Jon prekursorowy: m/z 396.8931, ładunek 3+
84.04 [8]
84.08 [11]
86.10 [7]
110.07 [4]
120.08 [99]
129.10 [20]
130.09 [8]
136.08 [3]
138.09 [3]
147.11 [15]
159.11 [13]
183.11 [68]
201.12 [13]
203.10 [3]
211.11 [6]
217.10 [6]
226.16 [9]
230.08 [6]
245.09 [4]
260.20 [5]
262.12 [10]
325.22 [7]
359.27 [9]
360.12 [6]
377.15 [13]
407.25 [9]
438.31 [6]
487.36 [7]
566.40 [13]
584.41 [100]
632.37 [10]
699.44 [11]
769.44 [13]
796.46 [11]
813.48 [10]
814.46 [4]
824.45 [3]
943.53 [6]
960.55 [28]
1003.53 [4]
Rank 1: EVFNDPKVLK (prob. 0.99)
Modifications: none
Calculated mass: 1187.6550 Da
Error: +2.1 ppm
Share of listed intensity explained: 73%
Bond coverage: 8 of 9
Protein: Laminin subunit gamma-1 (LAMC1, P11047)
Residues: 262-271
Order taken from the database: E1-V2
Assigned peaks: 147.11 = y1 +K; 260.20 = y2 +L; 359.27 = y3 +V; 487.36 = y4 +K; 584.41 = y5 +P; 699.44 = y6 +D; 813.48 = y7 +N; 407.25 = y7++; 960.55 = y8 +F; 129.10 = y1-H2O; 130.09 = y1-NH3; 796.46 = y7-NH3; 943.53 = y8-NH3; 211.11 = b2-H2O; 201.12 = a2; 226.16 = internal PK; 230.08 = internal ND; 262.12 = internal FN; 325.22 = internal PKV; 377.15 = internal FND; 438.31 = internal PKVL; 84.04 = E-H2O immonium; 84.08 = K-NH3 immonium; 86.10 = L/I immonium; 120.08 = F immonium

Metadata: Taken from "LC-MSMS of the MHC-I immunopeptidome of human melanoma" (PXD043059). The sample comes from Homo sapiens. Conditions of this sample: extract: MHC class I immunoprecipitated peptides. Was there a digestion step? No, the peptides were measured without protease treatment. Acquisition was done on orbitrap.